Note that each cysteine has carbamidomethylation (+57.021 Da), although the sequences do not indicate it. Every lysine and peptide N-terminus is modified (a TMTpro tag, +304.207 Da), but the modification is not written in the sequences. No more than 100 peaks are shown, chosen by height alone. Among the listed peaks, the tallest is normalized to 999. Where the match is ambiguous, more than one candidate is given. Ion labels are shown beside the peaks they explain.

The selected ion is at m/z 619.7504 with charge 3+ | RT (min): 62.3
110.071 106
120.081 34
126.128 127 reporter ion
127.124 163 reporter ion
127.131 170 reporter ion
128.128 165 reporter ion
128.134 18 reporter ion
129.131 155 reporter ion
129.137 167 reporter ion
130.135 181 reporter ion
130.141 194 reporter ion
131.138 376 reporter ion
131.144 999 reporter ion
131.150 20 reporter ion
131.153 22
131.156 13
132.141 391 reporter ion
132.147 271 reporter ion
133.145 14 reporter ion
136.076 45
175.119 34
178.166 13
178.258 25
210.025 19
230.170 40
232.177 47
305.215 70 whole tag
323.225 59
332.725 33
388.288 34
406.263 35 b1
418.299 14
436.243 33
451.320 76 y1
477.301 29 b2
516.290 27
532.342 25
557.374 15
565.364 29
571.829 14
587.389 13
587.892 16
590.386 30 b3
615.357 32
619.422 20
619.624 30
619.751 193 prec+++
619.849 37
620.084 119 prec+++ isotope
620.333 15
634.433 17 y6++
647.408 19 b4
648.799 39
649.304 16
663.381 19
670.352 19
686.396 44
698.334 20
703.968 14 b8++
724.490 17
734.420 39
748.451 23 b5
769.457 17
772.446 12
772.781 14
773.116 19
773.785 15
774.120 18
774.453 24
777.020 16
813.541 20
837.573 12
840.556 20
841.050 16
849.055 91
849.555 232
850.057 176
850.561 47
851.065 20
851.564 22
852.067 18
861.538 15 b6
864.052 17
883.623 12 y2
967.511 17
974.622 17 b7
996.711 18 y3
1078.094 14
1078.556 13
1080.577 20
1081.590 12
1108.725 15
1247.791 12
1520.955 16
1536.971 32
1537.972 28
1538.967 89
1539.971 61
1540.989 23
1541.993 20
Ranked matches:
1) TALGTILKK - confident
Modified residues: only the fixed ones | Molecular formula: C67[13C]21H156N14[15N]6O21 | Monoisotopic mass: 1856.2281 Da | Mass error: +0.7 ppm | Backbone bonds with an ion: 8 of 8 | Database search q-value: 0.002 | Organism: Mus musculus | Precursor neutral mass: 1856.229 Da | Cleavage: one end was not made by the enzyme | Stretches of unproven order: none

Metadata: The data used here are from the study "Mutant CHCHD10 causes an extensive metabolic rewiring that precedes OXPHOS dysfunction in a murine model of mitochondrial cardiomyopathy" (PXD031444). organism=Mus musculus. Conditions of this sample: material: heart. The peptides come from proteins digested with trypsin. The fragmentation method was HCD, and the measurements were made on Orbitrap Fusion Lumos.